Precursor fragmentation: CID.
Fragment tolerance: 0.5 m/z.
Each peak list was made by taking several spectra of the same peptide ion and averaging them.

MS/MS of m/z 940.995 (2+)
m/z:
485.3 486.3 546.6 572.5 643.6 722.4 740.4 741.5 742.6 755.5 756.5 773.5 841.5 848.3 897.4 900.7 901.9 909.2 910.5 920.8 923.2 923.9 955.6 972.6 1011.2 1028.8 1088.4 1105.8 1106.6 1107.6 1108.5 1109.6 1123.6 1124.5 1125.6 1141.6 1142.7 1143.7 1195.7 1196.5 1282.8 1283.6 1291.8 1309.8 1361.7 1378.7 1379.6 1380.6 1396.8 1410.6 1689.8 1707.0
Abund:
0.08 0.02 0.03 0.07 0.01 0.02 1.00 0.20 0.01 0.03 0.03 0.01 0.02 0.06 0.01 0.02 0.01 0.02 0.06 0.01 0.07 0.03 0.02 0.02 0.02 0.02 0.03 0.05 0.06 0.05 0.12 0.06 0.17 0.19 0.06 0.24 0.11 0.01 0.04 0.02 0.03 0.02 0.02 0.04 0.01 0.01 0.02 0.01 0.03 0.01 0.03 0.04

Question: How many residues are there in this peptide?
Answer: It has 19 residues.

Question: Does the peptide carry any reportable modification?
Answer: The answer is no.

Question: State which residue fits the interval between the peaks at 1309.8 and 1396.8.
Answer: The interval measures 87.0 and matches serine (S), residue mass 87.0.

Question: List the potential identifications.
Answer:
1. SVIGNQSSPTGIPASPNVR, 99%

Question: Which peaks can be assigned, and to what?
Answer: 485.3 [y4]; 486.3 [y4 isotope]; 572.5 [y5]; 722.4 [y7-H2O]; 740.4 [y7]; 741.5 [y7 isotope]; 755.5 [b8-H2O]; 756.5 [b8-NH3]; 848.3 [y17(2+)]; 910.5 [y9]; 1108.5 [y11]; 1109.6 [y11 isotope]; 1123.6 [b12-H2O]; 1124.5 [b12-NH3]; 1125.6 [b12-NH3 isotope]; 1141.6 [b12]; 1142.7 [b12 isotope]; 1195.7 [y12]; 1196.5 [y12 isotope]; 1282.8 [y13]; 1309.8 [b14]; 1379.6 [b15-NH3]; 1380.6 [b15-NH3 isotope]; 1396.8 [b15]; 1689.8 [b18-NH3]; 1707.0 [b18]

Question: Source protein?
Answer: ERAD-associated E3 ubiquitin-protein ligase hrd1 (hrd1, O74757), residues 353 to 371.

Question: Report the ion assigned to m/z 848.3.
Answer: m/z 848.3 is labelled y17(2+), which refers to the last 17 residues (IGNQSSPTGIPASPNVR), charge 2+.